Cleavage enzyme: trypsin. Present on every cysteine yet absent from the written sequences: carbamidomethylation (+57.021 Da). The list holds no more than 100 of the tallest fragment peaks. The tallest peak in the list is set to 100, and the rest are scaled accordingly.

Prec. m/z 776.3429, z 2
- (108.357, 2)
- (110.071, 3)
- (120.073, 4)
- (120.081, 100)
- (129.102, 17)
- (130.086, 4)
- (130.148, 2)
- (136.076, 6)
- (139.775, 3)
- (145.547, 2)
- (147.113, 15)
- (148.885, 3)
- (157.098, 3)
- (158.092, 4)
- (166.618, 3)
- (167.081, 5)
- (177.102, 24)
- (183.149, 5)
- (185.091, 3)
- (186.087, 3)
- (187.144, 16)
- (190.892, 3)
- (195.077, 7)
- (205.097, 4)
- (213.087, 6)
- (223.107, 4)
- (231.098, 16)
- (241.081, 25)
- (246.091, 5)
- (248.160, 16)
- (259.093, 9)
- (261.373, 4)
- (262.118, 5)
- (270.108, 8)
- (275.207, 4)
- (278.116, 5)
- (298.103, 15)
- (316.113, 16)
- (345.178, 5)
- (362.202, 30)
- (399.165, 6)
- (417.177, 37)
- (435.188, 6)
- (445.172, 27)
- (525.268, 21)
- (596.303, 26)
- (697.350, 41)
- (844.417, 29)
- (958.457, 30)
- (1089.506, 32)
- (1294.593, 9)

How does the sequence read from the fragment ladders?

The neutral mass is 1550.671 Da for the 2+ precursor at m/z 776.3429.

y series, C-terminal residue first, counted from water plus a proton (19.018):
y1 147.113: +128.095 = K
y2 248.160: +101.047 = T
y3 362.202: +114.042 = N
y4 525.268: +163.066 = Y
y5 596.303: +71.035 = A
y6 697.350: +101.047 = T
y7 844.417: +147.067 = F
y8 958.457: +114.040 = N
y9 1089.506: +131.049 = M
Intact peptide (MH+) less the final y ion: 462.17 = an open gap

b series (read from the N-terminus; start 1.007, a proton):
b2 259.093: +258.086 = possibly E + E
b3 316.113: +57.020 = G

b 316.113 plus y 1089.506 differs from the neutral mass plus two protons by 147.07 = F

From these steps alone: [258.086]GFMNFTAYNTK.

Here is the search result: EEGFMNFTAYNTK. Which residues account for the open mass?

258.086 Da is EE, whose residues add up to 258.085.
Peptide mass: 1550.671 Da (calculated).

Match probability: 0.99
Identified fragments:
120.081 → imm. F
129.102 → y1-H2O
130.086 → y1-NH3
136.076 → imm. Y
147.113 → y1
177.102 → internal-GF-CO
205.097 → internal-GF
231.098 → a2
241.081 → b2-H2O
246.091 → internal-MN
248.160 → y2
259.093 → b2
262.118 → internal-NF
298.103 → b3-H2O
316.113 → b3
345.178 → y3-NH3
362.202 → y3
445.172 → b4-H2O
525.268 → y4
596.303 → y5
697.350 → y6
844.417 → y7
958.457 → y8
1089.506 → y9